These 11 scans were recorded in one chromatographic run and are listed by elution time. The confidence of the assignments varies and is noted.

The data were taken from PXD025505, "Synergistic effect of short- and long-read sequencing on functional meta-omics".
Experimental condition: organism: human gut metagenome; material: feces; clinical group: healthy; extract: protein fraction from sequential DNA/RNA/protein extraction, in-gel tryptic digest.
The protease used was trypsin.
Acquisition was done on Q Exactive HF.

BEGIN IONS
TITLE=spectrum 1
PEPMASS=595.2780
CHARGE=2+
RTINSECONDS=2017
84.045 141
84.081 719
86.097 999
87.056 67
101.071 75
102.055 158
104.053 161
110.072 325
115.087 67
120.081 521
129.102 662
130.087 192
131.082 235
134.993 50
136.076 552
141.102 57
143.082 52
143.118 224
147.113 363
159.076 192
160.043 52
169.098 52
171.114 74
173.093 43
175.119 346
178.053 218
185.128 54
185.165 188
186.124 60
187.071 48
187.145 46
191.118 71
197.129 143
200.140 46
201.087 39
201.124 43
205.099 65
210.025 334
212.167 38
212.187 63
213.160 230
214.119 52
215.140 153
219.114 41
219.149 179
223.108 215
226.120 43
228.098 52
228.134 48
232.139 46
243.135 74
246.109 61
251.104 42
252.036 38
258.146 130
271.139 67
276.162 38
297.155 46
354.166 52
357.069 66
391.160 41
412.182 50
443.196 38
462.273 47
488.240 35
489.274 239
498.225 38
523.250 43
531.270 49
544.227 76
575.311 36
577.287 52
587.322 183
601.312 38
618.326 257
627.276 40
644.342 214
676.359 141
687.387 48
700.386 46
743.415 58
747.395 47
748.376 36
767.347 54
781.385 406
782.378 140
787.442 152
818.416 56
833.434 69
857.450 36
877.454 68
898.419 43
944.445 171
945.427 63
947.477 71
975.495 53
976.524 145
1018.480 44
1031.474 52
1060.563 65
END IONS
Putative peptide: SASYYESGIGR
How sure: almost certain
Peak annotations:
y1 +R 175.119
y2 +G 232.139
y5 +SGI 489.274
y6 +E 618.326
y7 +Y 781.385
y8 +Y 944.445
y9 +S 1031.474
b2 +SA 159.076
b3 +S 246.109
b3-H2O 228.098
b4-H2O 391.160
a2 131.082
int GIG 228.134
int SGI 258.146
imm E-H2O 84.045
imm L/I 86.097
imm E 102.055
imm Y 136.076

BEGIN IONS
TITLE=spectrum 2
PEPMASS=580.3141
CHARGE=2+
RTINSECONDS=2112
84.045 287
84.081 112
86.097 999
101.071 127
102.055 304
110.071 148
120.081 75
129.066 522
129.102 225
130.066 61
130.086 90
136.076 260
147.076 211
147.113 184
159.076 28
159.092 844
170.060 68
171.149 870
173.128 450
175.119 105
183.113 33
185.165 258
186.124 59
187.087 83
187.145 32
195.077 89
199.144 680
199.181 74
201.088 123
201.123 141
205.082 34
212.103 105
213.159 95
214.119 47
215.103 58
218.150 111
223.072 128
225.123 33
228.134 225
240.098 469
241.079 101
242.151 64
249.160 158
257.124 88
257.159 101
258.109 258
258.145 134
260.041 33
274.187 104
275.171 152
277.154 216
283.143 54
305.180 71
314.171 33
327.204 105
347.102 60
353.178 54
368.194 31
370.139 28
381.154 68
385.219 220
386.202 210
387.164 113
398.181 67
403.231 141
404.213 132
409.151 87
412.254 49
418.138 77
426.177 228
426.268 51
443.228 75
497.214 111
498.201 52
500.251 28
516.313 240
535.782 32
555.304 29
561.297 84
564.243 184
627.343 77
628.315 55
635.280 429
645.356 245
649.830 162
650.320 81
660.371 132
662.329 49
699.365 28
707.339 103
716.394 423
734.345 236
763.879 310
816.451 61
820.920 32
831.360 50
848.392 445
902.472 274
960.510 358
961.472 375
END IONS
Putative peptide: VVINVAC[+57.0215]GEAK
How sure: highly likely
Alternative assignments: VVINVAC[+57.0215]EGAK, less likely
The order of two neighbouring residues is in doubt.
Peak annotations (top candidate):
y1 +K 147.113
y2 +A 218.150
y4 +GE 404.213
y5 +C[+57.0215] 564.243
y6 +A 635.280
y7 +V 734.345
y8 +N 848.392
y9 +I 961.472
b2 +VV 199.144
b4 +IN 426.268
y1-H2O 129.102
y1-NH3 130.086
y2-NH3 201.123
y4-H2O 386.202
y8-NH3 831.360
a2 171.149
int GEA-H2O 240.098
int GEA 258.109
int VIN 327.204
int C[+57.0215]GE 347.102
int AC[+57.0215]GE 418.138
imm E-H2O 84.045
imm K-NH3 84.081
imm L/I 86.097
imm E 102.055

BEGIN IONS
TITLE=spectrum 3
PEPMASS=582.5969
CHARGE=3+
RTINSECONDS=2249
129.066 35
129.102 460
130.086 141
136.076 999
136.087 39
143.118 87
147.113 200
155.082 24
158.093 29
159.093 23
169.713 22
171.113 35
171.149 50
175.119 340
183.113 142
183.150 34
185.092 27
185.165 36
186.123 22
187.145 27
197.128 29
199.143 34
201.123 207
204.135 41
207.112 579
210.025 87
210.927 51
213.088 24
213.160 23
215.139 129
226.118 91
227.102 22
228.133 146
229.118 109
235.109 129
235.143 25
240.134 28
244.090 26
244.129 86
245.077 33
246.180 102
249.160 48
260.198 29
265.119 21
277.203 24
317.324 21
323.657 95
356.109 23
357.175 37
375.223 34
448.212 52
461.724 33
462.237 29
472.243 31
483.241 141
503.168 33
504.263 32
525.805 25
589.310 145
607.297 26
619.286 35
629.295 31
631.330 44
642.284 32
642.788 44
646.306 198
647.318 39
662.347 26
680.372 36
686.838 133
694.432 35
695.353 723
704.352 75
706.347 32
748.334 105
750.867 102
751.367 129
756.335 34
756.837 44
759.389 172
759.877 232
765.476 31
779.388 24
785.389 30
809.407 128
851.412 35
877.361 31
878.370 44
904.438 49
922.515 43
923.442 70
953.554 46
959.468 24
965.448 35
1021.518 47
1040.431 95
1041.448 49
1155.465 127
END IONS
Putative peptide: AYLDKDYEEDEEVK
How sure: almost certain
Peak annotations:
y1 +K 147.113
y2 +V 246.180
y3 +E 375.223
y4 +E 504.263
y5 +D 619.286
y6 +E 748.334
y7 +E 877.361
y8 +Y 1040.431
y9 +D 1155.465
y10++ +K 642.284
y12++ +LD 756.335
b2 +AY 235.109
b6 706.347
y1-H2O 129.102
y1-NH3 130.086
a2 207.112
imm Y 136.076
y10++ isotope 642.788
y12++ isotope 756.837

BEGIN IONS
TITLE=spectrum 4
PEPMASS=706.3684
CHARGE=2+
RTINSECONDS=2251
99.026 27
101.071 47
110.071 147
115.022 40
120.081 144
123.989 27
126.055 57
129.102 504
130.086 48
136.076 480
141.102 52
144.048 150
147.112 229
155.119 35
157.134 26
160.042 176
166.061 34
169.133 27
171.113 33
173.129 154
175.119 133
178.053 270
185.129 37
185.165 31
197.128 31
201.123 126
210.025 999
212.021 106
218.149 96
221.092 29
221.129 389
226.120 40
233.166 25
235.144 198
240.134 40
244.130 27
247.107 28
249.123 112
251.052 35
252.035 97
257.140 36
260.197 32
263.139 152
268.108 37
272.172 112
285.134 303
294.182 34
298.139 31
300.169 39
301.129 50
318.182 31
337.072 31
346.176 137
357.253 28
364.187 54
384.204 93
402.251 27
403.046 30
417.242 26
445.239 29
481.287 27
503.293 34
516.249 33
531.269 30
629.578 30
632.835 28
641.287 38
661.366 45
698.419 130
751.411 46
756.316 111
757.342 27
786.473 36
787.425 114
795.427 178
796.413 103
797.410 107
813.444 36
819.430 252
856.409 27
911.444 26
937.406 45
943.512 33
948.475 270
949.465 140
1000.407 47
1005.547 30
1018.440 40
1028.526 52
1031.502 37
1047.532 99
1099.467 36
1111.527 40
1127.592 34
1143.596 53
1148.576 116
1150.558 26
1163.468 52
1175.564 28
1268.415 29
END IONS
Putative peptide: VYTVEGTSATAVGR via the M+1 peak
How sure: highly likely
Alternative assignments: FHVSQDPNGVLAK, less likely
More than one peptide fits the precursor and some of the fragments.
Peak annotations (top candidate):
y1 +R 175.119
y4 +AVG 402.251
y5 +T 503.293
y7 +SA 661.366
y9 +GT 819.430
y10 +E 948.475
y11 +V 1047.532
y12 +T 1148.576
b2 +VY 263.139
b3 +T 364.187
b3-H2O 346.176
b4-H2O 445.239
a2 235.144
int ATA-H2O 226.120
int ATA 244.130
imm Y 136.076

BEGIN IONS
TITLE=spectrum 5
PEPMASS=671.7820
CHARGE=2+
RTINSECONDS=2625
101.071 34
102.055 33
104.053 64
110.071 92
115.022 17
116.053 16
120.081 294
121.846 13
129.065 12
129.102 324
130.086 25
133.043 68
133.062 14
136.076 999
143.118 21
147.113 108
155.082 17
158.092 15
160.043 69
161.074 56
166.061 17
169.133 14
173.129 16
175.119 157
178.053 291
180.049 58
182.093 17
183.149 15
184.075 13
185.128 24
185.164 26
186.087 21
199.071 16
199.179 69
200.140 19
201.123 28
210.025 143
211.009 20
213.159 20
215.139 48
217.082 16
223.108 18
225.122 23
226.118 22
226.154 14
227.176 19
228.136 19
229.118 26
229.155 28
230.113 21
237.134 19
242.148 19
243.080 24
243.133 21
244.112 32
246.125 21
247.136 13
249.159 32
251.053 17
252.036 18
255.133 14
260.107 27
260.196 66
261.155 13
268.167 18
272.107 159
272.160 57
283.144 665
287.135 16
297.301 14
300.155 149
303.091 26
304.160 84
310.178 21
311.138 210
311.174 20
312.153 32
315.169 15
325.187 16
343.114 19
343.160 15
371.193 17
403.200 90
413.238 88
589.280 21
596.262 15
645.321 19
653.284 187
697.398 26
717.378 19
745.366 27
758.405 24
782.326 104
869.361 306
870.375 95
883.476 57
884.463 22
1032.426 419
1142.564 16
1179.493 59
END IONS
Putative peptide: YFYSEGYEER
How sure: almost certain
Peak annotations:
y1 +R 175.119
y2 +E 304.160
y4 +YE 596.262
y5 +G 653.284
y6 +E 782.326
y7 +S 869.361
y8 +Y 1032.426
y9 +F 1179.493
b2 +YF 311.138
y1-NH3 158.092
y2-NH3 287.135
a2 283.144
int SE-H2O 199.071
int SE 217.082
imm E 102.055
imm F 120.081
imm Y 136.076

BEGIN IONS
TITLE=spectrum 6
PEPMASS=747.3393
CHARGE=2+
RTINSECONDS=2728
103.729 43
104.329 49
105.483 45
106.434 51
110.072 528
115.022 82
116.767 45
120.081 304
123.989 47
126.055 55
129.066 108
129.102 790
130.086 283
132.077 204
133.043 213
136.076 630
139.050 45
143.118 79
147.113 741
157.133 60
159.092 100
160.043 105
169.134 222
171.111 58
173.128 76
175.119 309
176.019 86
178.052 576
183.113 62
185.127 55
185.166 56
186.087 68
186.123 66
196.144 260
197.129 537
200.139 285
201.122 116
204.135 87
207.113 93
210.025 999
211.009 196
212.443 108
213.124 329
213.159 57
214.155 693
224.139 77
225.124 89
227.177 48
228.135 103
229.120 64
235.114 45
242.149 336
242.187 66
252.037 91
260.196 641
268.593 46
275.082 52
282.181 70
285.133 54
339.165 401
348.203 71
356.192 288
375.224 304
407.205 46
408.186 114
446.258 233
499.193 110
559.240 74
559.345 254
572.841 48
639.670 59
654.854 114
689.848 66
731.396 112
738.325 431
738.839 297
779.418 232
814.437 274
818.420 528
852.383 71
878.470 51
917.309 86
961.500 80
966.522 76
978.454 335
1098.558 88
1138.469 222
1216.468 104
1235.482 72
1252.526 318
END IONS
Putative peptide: QLNC[+57.0215]C[+57.0215]SGDLADLK
How sure: almost certain
Peak annotations:
y1 +K 147.113
y2 +L 260.196
y3 +D 375.224
y4 +A 446.258
y5 +L 559.345
y7 +GD 731.396
y8 +S 818.420
y9 +C[+57.0215] 978.454
y10 +C[+57.0215] 1138.469
y11 +N 1252.526
b2 +QL 242.149
b3 +N 356.192
y1-H2O 129.102
y1-NH3 130.086
y2-H2O 242.187
y11-NH3 1235.482
b2-H2O 224.139
b2-NH3 225.124
b3-NH3 339.165
b4-NH3 499.193
b8-H2O 917.309
b11-H2O 1216.468
a2 214.155
p-H2O++ 738.325
p-NH3++ 738.839
int LA-CO 157.133
int LA 185.127
int LN-CO 200.139
int DL-CO 201.122
int LN 228.135
int DL 229.120
int NC[+57.0215] 275.082
imm C(cam) 133.043

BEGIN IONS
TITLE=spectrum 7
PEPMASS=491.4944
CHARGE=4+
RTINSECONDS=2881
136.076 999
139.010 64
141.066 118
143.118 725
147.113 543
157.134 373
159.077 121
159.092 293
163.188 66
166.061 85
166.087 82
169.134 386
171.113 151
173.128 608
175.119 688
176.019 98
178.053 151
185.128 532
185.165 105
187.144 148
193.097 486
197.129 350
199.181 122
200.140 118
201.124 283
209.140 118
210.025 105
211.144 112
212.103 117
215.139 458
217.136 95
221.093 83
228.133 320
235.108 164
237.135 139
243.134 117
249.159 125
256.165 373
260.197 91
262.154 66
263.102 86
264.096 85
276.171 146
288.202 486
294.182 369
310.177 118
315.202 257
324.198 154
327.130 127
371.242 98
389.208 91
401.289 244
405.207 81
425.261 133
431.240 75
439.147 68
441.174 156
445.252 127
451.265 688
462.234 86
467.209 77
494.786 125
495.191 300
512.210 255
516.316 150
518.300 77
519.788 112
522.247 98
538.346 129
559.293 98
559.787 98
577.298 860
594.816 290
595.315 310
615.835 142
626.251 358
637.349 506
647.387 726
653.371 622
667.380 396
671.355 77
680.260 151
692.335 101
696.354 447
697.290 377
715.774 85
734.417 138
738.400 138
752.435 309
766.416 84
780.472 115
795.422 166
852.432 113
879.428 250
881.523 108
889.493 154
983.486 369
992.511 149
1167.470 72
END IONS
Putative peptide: NPNDANALGIGMVHQHFK
How sure: almost certain
Peak annotations:
y1 +K 147.113
y2 +F 294.182
y3 +H 431.240
y4 +Q 559.293
y5 +H 696.354
y6 +V 795.422
y8 +GM 983.486
y10++ +GI 577.298
b2 +NP 212.103
b4 +ND 441.174
b5 +A 512.210
b6 +N 626.251
b7 +A 697.290
y2-H2O 276.171
b7-NH3 680.260
int GIG 228.133
int PND 327.130

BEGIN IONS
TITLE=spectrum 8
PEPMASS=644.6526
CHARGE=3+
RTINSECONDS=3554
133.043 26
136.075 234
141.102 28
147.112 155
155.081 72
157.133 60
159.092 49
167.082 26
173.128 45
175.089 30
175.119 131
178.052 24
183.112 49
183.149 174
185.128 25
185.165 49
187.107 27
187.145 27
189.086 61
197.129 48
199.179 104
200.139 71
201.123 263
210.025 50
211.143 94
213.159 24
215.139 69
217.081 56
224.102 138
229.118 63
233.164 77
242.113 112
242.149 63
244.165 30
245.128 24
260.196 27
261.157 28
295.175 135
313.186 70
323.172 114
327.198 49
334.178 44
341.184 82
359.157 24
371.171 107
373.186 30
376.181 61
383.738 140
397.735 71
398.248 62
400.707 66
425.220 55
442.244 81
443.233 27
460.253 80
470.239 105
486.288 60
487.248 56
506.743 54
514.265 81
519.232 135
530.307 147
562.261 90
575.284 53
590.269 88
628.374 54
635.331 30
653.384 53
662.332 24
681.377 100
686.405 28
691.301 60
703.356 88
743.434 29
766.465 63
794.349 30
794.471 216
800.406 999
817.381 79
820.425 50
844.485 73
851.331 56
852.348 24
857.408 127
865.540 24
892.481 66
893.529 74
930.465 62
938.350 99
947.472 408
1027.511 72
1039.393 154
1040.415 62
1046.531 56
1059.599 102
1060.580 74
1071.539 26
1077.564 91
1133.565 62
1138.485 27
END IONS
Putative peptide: IQRPWLVTSC[+57.0215]EWNDK
How sure: highly likely
Peak annotations:
y1 +K 147.112
y3 +ND 376.181
y4 +W 562.261
y5 +E 691.301
y6 +C[+57.0215] 851.331
y9 +VTS 1138.485
b2 +IQ 242.149
b3 +R 398.248
b5 +PW 681.377
b6 +L 794.471
b6++ 397.735
b7 +V 893.529
y3-NH3 359.157
a5 653.384
a6 766.465
a7 865.540
imm C(cam) 133.043
imm W 159.092
Another precursor seems to contribute: GPSVFPLAPC[+57.0215]SR, 2+, precursor 644.33. Ions: b2 155.081, y1 175.119, b3 242.113, y4 519.232, y5 590.269, y6 703.356, y7 800.406, y8 947.472, y10 1133.565

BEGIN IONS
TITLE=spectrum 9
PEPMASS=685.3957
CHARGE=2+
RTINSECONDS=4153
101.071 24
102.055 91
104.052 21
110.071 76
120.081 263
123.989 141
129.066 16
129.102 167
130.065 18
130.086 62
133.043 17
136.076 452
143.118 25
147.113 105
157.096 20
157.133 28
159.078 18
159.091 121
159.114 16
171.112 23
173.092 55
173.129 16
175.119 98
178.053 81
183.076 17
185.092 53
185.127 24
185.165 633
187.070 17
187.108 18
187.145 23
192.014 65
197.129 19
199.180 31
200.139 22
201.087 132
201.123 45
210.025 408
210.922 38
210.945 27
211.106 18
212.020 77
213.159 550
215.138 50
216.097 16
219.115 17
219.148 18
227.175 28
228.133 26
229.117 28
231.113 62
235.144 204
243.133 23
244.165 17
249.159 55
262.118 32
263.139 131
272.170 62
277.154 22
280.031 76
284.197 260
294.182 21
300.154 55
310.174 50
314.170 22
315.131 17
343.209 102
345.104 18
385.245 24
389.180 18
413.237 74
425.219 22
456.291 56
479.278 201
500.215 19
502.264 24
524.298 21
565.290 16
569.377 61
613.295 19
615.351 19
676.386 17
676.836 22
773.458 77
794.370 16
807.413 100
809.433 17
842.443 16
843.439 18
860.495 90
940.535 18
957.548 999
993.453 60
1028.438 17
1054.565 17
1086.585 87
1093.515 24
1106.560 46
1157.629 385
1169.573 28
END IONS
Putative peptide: VIAEPSGFLIAPR
How sure: almost certain
Peak annotations:
y1 +R 175.119
y2 +P 272.170
y3 +A 343.209
y4 +I 456.291
y5 +L 569.377
y7 +GF 773.458
y8 +S 860.495
y9 +P 957.548
y9++ 479.278
y10 +E 1086.585
y11 +A 1157.629
b2 +VI 213.159
b3 +A 284.197
b4 +E 413.237
y9-NH3 940.535
a2 185.165
a4 385.245
p-H2O++ 676.386
int PS-CO 157.096
int IA-CO 157.133
int AE-CO 173.092
int AE-H2O 183.076
int PS 185.092
int IA 185.127
int LI-CO 199.180
int AE 201.087
int LI 227.175
int IAE 314.170
int PSGF 389.180
int PSGFL 502.264
int PSGFLI 615.351
imm E 102.055
imm F 120.081

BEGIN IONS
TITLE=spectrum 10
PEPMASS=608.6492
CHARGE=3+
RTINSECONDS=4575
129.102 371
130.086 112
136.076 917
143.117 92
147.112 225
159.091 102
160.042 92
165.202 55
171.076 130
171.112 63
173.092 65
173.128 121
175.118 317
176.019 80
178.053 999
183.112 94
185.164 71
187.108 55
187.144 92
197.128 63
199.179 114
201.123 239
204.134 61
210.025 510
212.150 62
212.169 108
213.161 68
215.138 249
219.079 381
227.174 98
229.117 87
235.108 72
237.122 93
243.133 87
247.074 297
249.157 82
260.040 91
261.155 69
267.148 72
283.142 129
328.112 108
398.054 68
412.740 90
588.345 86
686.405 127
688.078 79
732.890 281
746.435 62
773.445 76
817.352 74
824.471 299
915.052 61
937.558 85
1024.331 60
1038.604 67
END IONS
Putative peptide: DMIPDDVTIHVLTQAR
How sure: highly likely
Peak annotations:
y1 +R 175.118
y5 588.345
y7 +HV 824.471
y7++ 412.740
y8 +I 937.558
y9 +T 1038.604
y13++ 732.890
b2 +DM 247.074
a2 219.079
int PDD 328.112

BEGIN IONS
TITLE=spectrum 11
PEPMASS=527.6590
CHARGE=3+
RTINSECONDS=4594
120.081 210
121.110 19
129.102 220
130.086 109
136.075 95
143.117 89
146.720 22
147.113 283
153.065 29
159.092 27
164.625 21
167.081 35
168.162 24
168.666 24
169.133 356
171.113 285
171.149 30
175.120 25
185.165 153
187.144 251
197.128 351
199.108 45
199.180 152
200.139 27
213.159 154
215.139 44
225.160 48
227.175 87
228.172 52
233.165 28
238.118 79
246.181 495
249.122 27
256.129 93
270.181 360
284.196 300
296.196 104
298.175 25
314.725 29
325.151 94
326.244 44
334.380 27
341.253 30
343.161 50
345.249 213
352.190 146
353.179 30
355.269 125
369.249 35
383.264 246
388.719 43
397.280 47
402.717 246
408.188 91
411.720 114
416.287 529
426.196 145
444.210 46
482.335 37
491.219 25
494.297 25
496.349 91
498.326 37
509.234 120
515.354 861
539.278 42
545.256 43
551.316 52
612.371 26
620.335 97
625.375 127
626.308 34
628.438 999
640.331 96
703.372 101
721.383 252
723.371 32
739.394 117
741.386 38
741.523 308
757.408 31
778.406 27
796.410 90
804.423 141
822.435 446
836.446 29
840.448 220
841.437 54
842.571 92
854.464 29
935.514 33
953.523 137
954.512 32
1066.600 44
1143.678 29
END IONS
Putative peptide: VPVPTGSTTILVAVVK
How sure: about even
Alternative assignments: VPVPTGSTTLLVAVVK, about even
These differ only by I and L, which have the same mass.
Peak annotations (top candidate):
y1 +K 147.113
y2 +V 246.181
y3 +V 345.249
y4 +A 416.287
y5 +V 515.354
y6 +L 628.438
y6++ 314.725
y7 +I 741.523
y8 +T 842.571
b2 +VP 197.128
b3 +V 296.196
b5 +PT 494.297
b6 +G 551.316
b8 +ST 739.394
b9 +T 840.448
b10 +I 953.523
y1-H2O 129.102
y1-NH3 130.086
y2-H2O 228.172
y5-NH3 498.326
b7-H2O 620.335
b8-H2O 721.383
b9-H2O 822.435
b10-H2O 935.514
a2 169.133
int VA-CO 143.117
int VA 171.113
int LV-CO 185.165
int TI-CO 187.144
int PT 199.108
int IL-CO 199.180
int LV 213.159
int TI 215.139
int IL 227.175
int PTG-H2O 238.118
int PTG 256.129
int VAV 270.181
int LVA 284.196
int VPT 298.175
int ILV 326.244
int PTGS 343.161
int VAVV 369.249
int LVAV 383.264
int ILVA 397.280
int PTGST 444.210
int PVPTGS 539.278
int PTGSTT 545.256